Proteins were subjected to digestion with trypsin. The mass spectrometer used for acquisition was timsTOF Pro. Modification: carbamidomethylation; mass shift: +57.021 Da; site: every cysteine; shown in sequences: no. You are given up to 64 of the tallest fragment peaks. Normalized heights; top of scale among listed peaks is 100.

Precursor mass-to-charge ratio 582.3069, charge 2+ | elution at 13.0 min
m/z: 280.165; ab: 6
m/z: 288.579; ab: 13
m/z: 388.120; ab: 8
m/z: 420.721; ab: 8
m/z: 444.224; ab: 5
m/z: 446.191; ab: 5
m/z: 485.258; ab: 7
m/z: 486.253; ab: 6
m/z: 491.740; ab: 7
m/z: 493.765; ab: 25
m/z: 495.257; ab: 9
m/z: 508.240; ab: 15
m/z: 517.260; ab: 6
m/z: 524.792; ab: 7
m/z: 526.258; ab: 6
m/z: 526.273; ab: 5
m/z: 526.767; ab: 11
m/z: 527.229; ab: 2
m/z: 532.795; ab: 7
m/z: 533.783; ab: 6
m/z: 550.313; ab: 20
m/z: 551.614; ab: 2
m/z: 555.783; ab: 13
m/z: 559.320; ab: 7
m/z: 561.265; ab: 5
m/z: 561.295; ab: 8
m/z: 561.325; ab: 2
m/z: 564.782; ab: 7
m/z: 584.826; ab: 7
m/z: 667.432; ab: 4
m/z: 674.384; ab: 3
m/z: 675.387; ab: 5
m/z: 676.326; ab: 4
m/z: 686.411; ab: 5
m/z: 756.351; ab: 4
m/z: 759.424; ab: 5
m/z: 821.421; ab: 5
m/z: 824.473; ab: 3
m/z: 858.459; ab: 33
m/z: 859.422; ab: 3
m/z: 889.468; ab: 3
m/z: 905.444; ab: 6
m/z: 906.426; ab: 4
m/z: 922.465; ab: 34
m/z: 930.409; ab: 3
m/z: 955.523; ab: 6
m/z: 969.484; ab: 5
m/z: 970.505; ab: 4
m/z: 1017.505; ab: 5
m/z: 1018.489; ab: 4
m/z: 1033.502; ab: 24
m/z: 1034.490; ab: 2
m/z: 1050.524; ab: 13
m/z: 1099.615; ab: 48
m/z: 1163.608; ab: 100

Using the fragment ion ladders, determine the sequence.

For the precursor at m/z 582.3069 in charge state 2+, the neutral mass is 1162.599 Da.

y-ion series, C-terminus onward, starting at 19.018 (water plus a proton):
y 561.295: +542.277 = a gap, not read here
y 674.384: +113.089 = L/I
y 821.421: +147.037 = M(+15.99)
y 922.465: +101.044 = T
y 1050.524: +128.059 = Q
The gap from the last y ion to the whole peptide (MH+) is 113.08, which corresponds to L/I

b series from the N-terminal end, starting value H+ (1.007):
b 759.424: +758.417 = a gap, not read here
b 1017.505: +258.081 = a gap consistent with E + E
Subtract the last b ion from the whole peptide (MH+, less water): 128.09 = K

Joining the ladders at b 759.424 and y 561.295: 156.11 = R

These steps get as far as LQTM[+15.9949]LR{258.081}K, leaving the gaps open. Each L may be isoleucine.

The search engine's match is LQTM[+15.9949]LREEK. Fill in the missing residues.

EE weighs 258.085, for the gap of 258.081.
Calculated mass 1162.602 Da; observed 1162.599 Da.

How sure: 99%
Ions assigned:
- 517.260: y8-NH3^2+
- 550.313: parent-CH4SO^2+
- 561.295: y4
- 674.384: y5
- 759.424: b6
- 821.421: y6
- 905.444: y7-NH3
- 922.465: y7
- 1017.505: b8
- 1033.502: y8-NH3
- 1050.524: y8
- 1163.608: parent